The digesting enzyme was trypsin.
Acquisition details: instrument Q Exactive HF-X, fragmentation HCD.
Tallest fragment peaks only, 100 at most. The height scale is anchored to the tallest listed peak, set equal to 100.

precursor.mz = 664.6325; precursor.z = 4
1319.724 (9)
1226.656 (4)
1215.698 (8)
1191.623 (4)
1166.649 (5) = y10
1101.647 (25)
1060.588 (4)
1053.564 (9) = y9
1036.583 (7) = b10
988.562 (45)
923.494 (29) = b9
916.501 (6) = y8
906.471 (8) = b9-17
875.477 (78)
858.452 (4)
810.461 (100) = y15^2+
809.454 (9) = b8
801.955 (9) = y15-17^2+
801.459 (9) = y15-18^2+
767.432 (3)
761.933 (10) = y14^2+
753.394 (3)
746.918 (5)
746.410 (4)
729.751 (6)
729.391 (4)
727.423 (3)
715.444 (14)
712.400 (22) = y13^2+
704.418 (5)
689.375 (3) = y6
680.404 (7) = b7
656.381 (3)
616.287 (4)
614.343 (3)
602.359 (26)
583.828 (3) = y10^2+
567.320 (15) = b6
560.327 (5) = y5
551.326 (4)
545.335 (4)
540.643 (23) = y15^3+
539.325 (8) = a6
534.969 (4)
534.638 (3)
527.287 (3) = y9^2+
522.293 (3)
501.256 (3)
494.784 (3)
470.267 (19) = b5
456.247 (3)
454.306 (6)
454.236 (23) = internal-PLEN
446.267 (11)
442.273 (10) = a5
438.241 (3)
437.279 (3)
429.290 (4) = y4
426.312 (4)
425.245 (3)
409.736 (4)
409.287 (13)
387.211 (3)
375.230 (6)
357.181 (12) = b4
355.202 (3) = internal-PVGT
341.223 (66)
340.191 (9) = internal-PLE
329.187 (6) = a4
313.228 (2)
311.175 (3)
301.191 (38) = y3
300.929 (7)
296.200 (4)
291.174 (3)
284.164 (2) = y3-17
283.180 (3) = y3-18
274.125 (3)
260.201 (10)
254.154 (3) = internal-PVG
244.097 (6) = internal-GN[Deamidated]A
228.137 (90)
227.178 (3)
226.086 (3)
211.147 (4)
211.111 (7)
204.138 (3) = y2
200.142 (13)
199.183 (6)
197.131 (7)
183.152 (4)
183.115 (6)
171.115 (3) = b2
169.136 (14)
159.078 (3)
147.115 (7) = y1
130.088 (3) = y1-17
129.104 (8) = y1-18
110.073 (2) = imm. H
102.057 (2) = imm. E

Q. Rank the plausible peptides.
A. IGN[Deamidated]ALPLENIPVGTVIHNIEMKPGK (confidence 0.95)